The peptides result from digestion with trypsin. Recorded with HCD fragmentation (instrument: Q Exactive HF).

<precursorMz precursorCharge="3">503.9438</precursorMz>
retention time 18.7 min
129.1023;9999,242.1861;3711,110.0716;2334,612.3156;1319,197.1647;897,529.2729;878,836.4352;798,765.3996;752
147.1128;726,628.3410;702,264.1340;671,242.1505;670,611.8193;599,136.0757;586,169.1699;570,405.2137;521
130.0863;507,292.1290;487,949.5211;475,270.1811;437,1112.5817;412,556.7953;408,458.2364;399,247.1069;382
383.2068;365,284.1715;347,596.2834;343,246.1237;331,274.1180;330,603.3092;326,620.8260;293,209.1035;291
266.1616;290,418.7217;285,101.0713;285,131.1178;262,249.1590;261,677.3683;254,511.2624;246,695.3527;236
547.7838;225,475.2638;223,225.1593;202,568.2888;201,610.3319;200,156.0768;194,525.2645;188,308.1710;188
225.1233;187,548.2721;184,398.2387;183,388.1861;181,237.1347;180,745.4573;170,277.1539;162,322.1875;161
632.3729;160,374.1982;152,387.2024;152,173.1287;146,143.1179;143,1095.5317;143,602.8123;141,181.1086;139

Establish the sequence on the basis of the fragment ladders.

Precursor record: m/z 503.9438 | charge 3+ | neutral mass 1508.810 Da.

y ions in order from the C-terminus, measured from water plus a proton (19.018):
y1 147.1128: +128.0950 = K
y2 284.1715: +137.0587 = H
y4 458.2364: +174.0649 = a gap consistent with S + S
y5 529.2729: +71.0365 = A
y6 628.3410: +99.0681 = V
y7 765.3996: +137.0586 = H
y8 836.4352: +71.0356 = A
y9 949.5211: +113.0859 = L/I
y10 1112.5817: +163.0606 = Y
MH+ - last y ion: 397.24 = a stretch of undetermined residues

Start at 1.007 (a proton) and follow the b series from the N-terminus:
b2 270.1811: +269.1738 = tentatively L/I + R, order unknown
b3 398.2387: +128.0576 = Q

Result: [gap 269.1738]QYLAHVA[gap 174.0649]HK, incomplete where a mass is shown. Any L could be I.

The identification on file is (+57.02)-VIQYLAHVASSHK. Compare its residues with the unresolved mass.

269.1738: (+57.02)-VI, 269.174 by calculation
174.0649: SS, 174.064 by calculation
Peptide mass: 1508.810 Da (calculated).

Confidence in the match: high, 85%
Identified fragments:
| m/z | ion |
|---|---|
| 147.1128 | y1 |
| 284.1715 | y2 |
| 458.2364 | y4 |
| 529.2729 | y5 |
| 628.3410 | y6 |
| 765.3996 | y7 |
| 383.2068 | y7^2 |
| 836.4352 | y8 |
| 418.7217 | y8^2 |
| 949.5211 | y9 |
| 475.2638 | y9^2 |
| 1112.5817 | y10 |
| 556.7953 | y10^2 |
| 620.8260 | y11^2 |
| 677.3683 | y12^2 |
| 270.1811 | b2 |
| 398.2387 | b3 |
| 130.0863 | y1-17 |
| 266.1616 | y2-18 |
| 511.2624 | y5-18 |
| 610.3319 | y6-18 |
| 374.1982 | y7-18^2 |
| 611.8193 | y11-18^2 |
| 612.3156 | y11-17^2 |
| 129.1023 | a1 |
| 242.1861 | a2 |
| 181.1086 | internal AH-28 |
| 209.1035 | internal AH |
| 237.1347 | internal HV |
| 242.1505 | internal IQ |
| 249.1590 | internal YL-28 |
| 264.1340 | internal QY-28 |
| 277.1539 | internal YL |
| 292.1290 | internal QY |
| 308.1710 | internal AHV |
| 322.1875 | internal LAH |
| 405.2137 | internal IQY |
| 101.0713 | imm(Q) |
| 110.0716 | imm(H) |
| 136.0757 | imm(Y) |